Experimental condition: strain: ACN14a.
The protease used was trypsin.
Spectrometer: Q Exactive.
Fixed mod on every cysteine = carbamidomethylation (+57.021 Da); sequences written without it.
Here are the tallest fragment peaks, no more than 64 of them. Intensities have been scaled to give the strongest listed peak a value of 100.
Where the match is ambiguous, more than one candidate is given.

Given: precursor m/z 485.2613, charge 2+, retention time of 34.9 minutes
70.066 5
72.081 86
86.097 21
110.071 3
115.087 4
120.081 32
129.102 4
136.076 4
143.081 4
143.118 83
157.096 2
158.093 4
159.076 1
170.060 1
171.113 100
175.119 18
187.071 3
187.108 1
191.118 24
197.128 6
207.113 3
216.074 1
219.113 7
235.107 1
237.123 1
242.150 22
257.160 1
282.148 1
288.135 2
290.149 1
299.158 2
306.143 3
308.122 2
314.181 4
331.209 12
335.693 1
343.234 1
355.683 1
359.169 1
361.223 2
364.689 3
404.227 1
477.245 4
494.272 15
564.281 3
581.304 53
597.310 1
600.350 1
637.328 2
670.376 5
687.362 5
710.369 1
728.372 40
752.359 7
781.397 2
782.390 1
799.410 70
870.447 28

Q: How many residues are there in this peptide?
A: Residues: 9.

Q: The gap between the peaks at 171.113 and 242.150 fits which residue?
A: It works out to 71.037, which fits alanine (A) (residue mass 71.037).

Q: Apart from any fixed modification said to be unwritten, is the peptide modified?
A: No modification to report.

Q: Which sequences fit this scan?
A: VAAFSYGVR (prob. 99%)

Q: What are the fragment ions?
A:
72.081,immonium V
115.087,int AA-CO
120.081,immonium F
129.102,int GV-CO
136.076,immonium Y
143.081,int AA
143.118,a2
157.096,int GV
158.093,y1-NH3
171.113,b2
175.119,y1
191.118,int AF-CO
207.113,int FS-CO
219.113,int AF
235.107,int FS
242.150,b3
257.160,y2-NH3
282.148,y5-H2O(2+)
288.135,int AFS-H2O
290.149,int AAF
306.143,int AFS
308.122,int SYG
314.181,y3-NH3
331.209,y3
355.683,y6-H2O(2+)
364.689,y6(2+)
477.245,y4-NH3
494.272,y4
564.281,y5-NH3
581.304,y5
710.369,y6-H2O
728.372,y6
781.397,y7-H2O
782.390,y7-NH3
799.410,y7
870.447,y8

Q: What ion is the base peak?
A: It is b2 at m/z 171.113: the first 2 residues (VA), charge 1+.